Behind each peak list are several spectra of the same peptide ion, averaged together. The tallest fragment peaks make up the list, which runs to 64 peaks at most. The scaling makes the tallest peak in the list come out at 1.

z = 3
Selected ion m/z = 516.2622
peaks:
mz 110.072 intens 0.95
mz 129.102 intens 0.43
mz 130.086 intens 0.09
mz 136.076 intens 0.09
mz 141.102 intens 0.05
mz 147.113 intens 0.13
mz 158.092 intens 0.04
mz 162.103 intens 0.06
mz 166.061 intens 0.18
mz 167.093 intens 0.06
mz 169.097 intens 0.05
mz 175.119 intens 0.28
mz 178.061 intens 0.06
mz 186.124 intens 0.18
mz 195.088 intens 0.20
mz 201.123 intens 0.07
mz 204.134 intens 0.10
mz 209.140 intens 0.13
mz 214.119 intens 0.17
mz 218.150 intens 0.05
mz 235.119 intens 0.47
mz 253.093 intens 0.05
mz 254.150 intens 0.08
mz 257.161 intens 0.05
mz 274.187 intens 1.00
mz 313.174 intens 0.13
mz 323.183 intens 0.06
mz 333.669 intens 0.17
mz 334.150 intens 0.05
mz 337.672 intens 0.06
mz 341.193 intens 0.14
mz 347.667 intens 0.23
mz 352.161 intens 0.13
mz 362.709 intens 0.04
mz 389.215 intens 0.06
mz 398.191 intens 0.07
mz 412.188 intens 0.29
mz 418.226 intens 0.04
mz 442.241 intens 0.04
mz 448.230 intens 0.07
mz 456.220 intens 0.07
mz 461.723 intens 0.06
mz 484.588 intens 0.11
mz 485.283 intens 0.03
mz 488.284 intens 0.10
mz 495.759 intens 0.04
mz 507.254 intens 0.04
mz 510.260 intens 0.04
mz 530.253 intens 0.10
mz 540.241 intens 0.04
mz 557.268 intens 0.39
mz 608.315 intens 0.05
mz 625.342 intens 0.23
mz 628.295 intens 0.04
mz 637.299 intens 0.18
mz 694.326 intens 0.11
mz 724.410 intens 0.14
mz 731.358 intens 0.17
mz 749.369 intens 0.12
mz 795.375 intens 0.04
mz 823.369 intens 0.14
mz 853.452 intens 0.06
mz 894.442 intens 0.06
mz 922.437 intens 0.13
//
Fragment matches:
* 175.119 = y1 +R
* 274.187 = y2 +V
* 389.215 = y3 +D
* 488.284 = y4 +V
* 625.342 = y5 +H
* 313.174 = y5 2+
* 724.410 = y6 +V
* 362.709 = y6 2+
* 853.452 = y7 +E
* 495.759 = y8 2+ +H
* 442.241 = b4
* 557.268 = b5 +D
* 694.326 = b6 +H
* 347.667 = b6 2+
* 823.369 = b7 +E
* 412.188 = b7 2+
* 922.437 = b8 +V
* 461.723 = b8 2+
* 530.253 = b9 2+ +H
* 637.299 = b11 2+ +VD
* 158.092 = y1-NH3
* 257.161 = y2-NH3
* 608.315 = y5-NH3
* 418.226 = y7-H2O 2+
* 540.241 = b5-NH3
* 628.295 = b11-H2O 2+
* 795.375 = a7
* 894.442 = a8
* 510.260 = parent-H2O 3+
* 253.093 = int. DH
* 352.161 = int. HVD
* 110.072 = immonium H
Peptide candidates:
1) RVGEDHEVHVDVR: 99%
Mods: none | Molecular formula: C64H103N23O22 | Intensity explained: 58% | Bond coverage: 9 of 12 | Protein: HTH-type transcriptional regulatory protein TyrR (tyrR, P07604) | Protein positions: 322-334 | Residues the ladder does not order: R1-E4

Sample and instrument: The sample is from Escherichia coli. Fragmented using HCD.